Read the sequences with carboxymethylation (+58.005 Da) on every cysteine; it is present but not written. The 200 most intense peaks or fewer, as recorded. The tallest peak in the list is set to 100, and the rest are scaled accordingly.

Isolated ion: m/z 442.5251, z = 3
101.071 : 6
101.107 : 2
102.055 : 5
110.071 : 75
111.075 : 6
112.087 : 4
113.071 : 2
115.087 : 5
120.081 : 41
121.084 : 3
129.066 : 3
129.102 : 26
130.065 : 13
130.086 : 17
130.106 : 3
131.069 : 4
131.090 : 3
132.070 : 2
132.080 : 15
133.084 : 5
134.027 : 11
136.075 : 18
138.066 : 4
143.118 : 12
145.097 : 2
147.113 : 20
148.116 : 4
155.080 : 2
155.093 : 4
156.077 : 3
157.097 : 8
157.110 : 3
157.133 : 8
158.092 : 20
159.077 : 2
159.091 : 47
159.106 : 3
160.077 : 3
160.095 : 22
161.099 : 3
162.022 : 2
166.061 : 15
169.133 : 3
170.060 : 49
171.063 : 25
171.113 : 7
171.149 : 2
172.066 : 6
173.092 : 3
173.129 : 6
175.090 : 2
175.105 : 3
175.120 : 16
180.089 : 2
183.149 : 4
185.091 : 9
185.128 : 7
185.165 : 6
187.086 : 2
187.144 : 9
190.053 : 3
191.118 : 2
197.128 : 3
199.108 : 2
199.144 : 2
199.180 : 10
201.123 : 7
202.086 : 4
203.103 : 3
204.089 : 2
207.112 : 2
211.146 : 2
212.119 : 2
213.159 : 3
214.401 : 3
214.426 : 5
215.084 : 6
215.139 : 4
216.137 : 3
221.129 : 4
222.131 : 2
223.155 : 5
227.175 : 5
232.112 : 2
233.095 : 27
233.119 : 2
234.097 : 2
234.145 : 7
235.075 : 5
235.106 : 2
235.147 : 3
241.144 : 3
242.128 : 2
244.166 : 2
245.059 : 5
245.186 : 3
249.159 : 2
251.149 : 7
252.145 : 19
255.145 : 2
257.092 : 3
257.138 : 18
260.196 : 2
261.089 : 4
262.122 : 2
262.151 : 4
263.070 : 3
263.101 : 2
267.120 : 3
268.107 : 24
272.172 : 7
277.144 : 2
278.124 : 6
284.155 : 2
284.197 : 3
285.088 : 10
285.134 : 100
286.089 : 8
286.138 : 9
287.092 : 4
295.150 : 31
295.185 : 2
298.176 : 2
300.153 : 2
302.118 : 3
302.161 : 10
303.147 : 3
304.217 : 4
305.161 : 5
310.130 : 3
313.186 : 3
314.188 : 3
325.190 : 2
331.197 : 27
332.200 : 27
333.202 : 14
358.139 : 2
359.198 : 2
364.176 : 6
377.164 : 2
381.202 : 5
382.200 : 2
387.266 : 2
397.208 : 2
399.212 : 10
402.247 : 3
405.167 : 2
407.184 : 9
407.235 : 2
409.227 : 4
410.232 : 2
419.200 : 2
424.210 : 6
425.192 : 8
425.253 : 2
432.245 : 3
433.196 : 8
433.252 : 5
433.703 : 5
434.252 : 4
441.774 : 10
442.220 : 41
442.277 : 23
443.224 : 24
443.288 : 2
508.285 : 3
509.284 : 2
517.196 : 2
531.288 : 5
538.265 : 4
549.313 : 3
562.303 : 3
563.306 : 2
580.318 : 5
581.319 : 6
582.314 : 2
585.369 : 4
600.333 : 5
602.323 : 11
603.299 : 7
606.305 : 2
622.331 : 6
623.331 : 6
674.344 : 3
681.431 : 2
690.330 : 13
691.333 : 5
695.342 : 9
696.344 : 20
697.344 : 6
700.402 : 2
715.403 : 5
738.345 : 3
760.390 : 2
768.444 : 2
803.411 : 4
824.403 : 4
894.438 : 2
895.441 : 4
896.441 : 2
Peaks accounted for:
175.12	y1+ +R
262.15	y2+ +S
399.21	y3+ +H
603.30	y5+ +GF
690.33	y6+ +S
803.41	y7+ +L
302.16	y8+++ +T
261.09	b2+ +CV
157.11	y1-H2O+
158.09	y1-NH3+
381.20	y3-H2O+
134.03	a1+
233.10	a2+
110.07	imm H
112.09	imm R-NH3
120.08	imm F
111.08	imm H 13C
121.08	imm F 13C
234.10	a2+ 13C
691.33	y6+ 13C
Peptide matches:
#1 CVCTLSGFHSR	secure, 99%
Modified residues: only the fixed ones; Calculated monoisotopic mass: 1324.5540 Da; Error: -0.4 ppm; Share of listed intensity explained: 18%; Bond coverage: 8 of 10; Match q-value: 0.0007; Protein match: Probable cytosolic iron-sulfur protein assembly protein CIAO1 (CIAO1, F6WFZ4); Observed mass: 1324.553 Da

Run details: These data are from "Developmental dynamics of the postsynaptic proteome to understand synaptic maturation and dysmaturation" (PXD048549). The study's record names Callithrix jacchus and Mus musculus. The sample: health: normal; time: adult; extract: postsynaptic density fraction. Proteins were proteolysed with trypsin. Mass spectrometer: Q Exactive HF-X. Fragmentation method: HCD.